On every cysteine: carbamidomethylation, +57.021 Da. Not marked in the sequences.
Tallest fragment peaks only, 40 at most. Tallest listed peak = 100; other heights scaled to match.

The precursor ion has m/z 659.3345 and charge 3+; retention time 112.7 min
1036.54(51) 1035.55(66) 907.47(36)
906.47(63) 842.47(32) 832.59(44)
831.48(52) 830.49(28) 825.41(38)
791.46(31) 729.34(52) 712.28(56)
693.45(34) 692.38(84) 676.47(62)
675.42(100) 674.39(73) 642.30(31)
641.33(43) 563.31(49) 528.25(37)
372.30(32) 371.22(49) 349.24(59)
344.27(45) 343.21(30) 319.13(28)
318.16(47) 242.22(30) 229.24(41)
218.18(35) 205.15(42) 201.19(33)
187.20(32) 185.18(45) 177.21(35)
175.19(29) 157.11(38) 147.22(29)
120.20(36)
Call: SDLDNLALVEDVETIMAK, probability 99%
Modified residues: none
Calculated mass: 1974.9820 Da
Error: -0.2 ppm
Backbone bonds with an ion: 10 of 17
Order taken from the database: S1-A7, T14-I15
Fragment matches:
1036.54(51)(y9 13C) 1035.55(66)(y9) 907.47(36)(y8 13C)
906.47(63)(y8) 842.47(32)(b8) 832.59(44)(unassigned)
831.48(52)(unassigned) 830.49(28)(unassigned) 825.41(38)(b8-NH3)
791.46(31)(y7) 729.34(52)(b7) 712.28(56)(unassigned)
693.45(34)(y6 13C) 692.38(84)(y6) 676.47(62)(unassigned)
675.42(100)(unassigned) 674.39(73)(unassigned) 642.30(31)(unassigned)
641.33(43)(b6-NH3) 563.31(49)(y5) 528.25(37)(b5-NH3)
372.30(32)(unassigned) 371.22(49)(unassigned) 349.24(59)(y3)
344.27(45)(unassigned) 343.21(30)(unassigned) 319.13(28)(unassigned)
318.16(47)(unassigned) 242.22(30)(unassigned) 229.24(41)(unassigned)
218.18(35)(y2) 205.15(42)(unassigned) 201.19(33)(unassigned)
187.20(32)(unassigned) 185.18(45)(unassigned) 177.21(35)(unassigned)
175.19(29)(y3++ or a2) 157.11(38)(unassigned) 147.22(29)(y1)
120.20(36)(unassigned)

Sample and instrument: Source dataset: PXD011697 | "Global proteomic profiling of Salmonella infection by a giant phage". The sample was obtained from Salmonella phage SPN3US. Recorded for this sample: material: cells; medium: M9CA medium with glucose. The proteins had been digested by trypsin. The measurements were made on Orbitrap Fusion Lumos. The fragment scans are low resolution (about ±0.5 m/z).